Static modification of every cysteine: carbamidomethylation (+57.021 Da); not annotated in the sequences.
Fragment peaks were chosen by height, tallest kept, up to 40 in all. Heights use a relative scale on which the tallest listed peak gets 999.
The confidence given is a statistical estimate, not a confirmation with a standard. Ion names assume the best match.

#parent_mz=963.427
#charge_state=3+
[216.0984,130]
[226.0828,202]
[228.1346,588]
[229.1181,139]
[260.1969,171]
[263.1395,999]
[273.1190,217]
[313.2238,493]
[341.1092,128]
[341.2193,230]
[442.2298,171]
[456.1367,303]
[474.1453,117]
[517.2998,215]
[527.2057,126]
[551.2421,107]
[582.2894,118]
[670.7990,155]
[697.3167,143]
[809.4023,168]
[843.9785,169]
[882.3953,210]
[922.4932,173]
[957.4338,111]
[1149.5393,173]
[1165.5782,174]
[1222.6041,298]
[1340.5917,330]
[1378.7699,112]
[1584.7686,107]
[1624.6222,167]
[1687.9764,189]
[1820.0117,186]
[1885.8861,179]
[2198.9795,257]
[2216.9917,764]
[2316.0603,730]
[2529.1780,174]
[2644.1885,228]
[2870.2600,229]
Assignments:
ion	m/z
y2	260.1969
y5	517.2998
y7	809.4023
y8	922.4932
y10	1165.5782
y16	1885.8861
y19	2216.9917
y20	2316.0603
y23^3	882.3953
b4	474.1453
b14	1624.6222
y19-18	2198.9795
y20-18^2	1149.5393
b2-18	226.0828
b3-18	341.1092
b4-18	456.1367
a2	216.0984
p-18^3	957.4338
VQ internal	228.1346
DL internal	229.1181
LVQ internal	341.2193
Likeliest peptide: ENDDVVSEDLVQQDVQDLYEAGELK with a potassium ion in place of a proton (+37.956 Da) (unlocalised)
Est. probability: 40%

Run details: The sample derives from Mus musculus. Sample details: strain: NOD; material: pancreatic islets. Digestion enzyme: trypsin. For these measurements the instrument was timsTOF. Processing: isotope clusters collapsed and converted to charge 1; other peaks left as measured.